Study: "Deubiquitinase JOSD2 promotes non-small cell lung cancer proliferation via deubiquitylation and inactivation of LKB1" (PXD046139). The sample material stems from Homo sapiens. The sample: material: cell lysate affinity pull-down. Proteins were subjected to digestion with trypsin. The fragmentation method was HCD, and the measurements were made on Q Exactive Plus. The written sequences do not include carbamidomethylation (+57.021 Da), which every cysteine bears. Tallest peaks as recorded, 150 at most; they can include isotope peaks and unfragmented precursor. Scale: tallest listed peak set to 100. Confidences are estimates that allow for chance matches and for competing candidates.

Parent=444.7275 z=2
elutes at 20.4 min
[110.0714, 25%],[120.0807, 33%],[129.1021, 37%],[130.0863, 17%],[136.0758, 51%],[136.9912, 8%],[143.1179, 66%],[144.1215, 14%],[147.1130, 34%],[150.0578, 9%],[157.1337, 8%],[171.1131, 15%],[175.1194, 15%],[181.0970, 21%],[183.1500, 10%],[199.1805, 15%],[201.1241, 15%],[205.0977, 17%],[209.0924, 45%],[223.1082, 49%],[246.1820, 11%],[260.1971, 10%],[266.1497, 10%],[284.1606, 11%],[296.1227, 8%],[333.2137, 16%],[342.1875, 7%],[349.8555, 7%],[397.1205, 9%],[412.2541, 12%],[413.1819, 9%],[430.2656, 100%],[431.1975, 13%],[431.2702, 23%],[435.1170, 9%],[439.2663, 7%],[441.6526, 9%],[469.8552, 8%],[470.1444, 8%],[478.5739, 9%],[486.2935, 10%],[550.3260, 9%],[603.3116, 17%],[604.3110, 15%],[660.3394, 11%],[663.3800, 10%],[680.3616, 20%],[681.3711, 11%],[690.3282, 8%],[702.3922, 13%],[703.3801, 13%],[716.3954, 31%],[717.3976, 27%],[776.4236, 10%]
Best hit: [-17.0265]-QPSYPSVK
Confidence: 0.99
Elemental formula: C41H61N9O13
Explained intensity: 43%
Cleavages seen: 6 of 7
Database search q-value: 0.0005
From protein: MKI67 FHA domain-interacting nucleolar phosphoprotein (NIFK, Q9BYG3)
Organism: Homo sapiens
Precursor neutral mass: 887.440 Da
Peak annotations:
147.11: y1
246.18: y2
333.21: y3
430.27: y4
680.36: y6
209.09: b2
296.12: b3
129.10: y1-H2O
130.09: y1-NH3
412.25: y4-H2O
181.10: a2
266.15: internal PSV-H2O
284.16: internal PSV
136.08: imm Y
431.27: y4 iso1
681.37: y6 iso1